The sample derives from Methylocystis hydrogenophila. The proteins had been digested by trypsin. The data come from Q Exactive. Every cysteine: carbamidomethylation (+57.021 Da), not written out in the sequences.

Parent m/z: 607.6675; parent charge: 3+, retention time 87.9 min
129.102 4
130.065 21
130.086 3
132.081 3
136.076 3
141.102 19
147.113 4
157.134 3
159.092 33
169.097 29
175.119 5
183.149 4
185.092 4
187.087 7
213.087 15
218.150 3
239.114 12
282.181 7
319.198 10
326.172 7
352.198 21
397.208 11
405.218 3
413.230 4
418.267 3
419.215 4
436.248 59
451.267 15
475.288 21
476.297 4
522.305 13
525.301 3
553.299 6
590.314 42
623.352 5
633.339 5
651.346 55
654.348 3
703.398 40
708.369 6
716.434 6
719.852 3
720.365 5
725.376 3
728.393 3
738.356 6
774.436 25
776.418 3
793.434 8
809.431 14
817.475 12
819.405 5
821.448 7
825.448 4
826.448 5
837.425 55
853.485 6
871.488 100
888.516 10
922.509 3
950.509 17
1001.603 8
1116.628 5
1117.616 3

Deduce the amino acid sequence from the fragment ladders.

For precursor m/z 607.6675 and charge 3+: neutral mass 1819.981 Da.

y series, C-terminal end first, starting from the mass of water plus a proton (19.018):
y1 147.113: +128.095 = K
y2 218.150: +71.037 = A
y3 319.198: +101.048 = T
y4 418.267: +99.069 = V
y5 475.288: +57.021 = G
y6 590.314: +115.026 = D
y7 703.398: +113.084 = L/I
y8 774.436: +71.038 = A
y9 871.488: +97.052 = P
From the final y ion to the full peptide (MH+): 949.50 = a stretch that the mass alone does not identify

Start at 1.007 (a proton) and follow the b series from the N-terminus:
b2 239.114: +238.107 = tentatively H + T, order unknown
b3 352.198: +113.084 = L/I
b4 451.267: +99.069 = V
b5 522.305: +71.038 = A
b6 651.346: +129.041 = E
b7 837.425: +186.079 = W
b8 950.509: +113.084 = L/I

Result: [238.107 Da]LVAEWLPALDGVTAK, incomplete where a mass is shown. Read L as L or I.

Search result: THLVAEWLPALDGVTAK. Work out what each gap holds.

TH accounts for the 238.107 gap (calc. 238.107).
Its calculated mass is 1819.983 Da, and the precursor gives 1819.981.

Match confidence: high, 99%
Peak assignments: 871.488 y9, 436.248 y9(2+), 651.346 b6, 837.425 b7, 590.314 y6, 703.398 y7, 159.092 imm(W), 169.097 internal-PA, 774.436 y8, 352.198 b3, 475.288 y5, 141.102 internal-PA-CO, 950.509 b8, 451.267 b4, 809.431 a7, 522.305 b5, 239.114 b2, 397.208 internal-PALD, 319.198 y3, 282.181 internal-LPA, 553.299 internal-PALDGV, 853.485 y9-H2O, 623.352 a6, 633.339 b6-H2O, 129.102 y1-H2O, 147.113 y1, 419.215 b7(2+), 218.150 y2, 922.509 a8, 130.086 y1-NH3, 418.267 y4